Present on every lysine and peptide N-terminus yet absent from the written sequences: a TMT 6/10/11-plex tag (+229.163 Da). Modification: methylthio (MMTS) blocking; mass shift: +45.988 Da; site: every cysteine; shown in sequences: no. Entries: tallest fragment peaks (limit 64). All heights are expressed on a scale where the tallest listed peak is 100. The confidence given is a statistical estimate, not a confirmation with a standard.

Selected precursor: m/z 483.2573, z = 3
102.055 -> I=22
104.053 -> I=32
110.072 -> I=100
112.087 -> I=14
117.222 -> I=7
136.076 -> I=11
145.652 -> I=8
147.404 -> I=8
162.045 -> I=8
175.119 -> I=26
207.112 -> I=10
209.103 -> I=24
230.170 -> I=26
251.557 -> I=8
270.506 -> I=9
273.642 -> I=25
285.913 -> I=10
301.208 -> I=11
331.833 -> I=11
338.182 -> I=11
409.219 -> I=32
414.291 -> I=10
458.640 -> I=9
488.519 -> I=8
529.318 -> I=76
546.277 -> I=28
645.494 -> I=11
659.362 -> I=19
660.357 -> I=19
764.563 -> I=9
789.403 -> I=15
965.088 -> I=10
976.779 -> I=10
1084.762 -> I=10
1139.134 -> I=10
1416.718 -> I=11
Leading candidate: ALDMEIHAYR
P(correct): 0.99
Modified residues: only the fixed ones
Calculated mass: 1446.7492 Da
Precursor mass error: +0.6 ppm
Explained intensity: 75%
Organism: Oryctolagus cuniculus
Residues whose order the peaks leave open: none
Explained peaks: imm. H 110.072; b3 529.318; imm. M 104.053; y3 409.219; y4 546.277; y1 175.119; intact tag 230.170; y4++ 273.642; int HA 209.103; imm. E 102.055; b4 660.357; y5 659.362; b5 789.403; imm. R-NH3 112.087; imm. Y 136.076; b1 301.208; y2 338.182; b2 414.291

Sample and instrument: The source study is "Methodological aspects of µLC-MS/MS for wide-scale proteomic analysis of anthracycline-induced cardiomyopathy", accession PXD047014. Species of origin: Oryctolagus cuniculus. The digest was prepared with trypsin. Spectra from Q Exactive, fragmentation method HCD.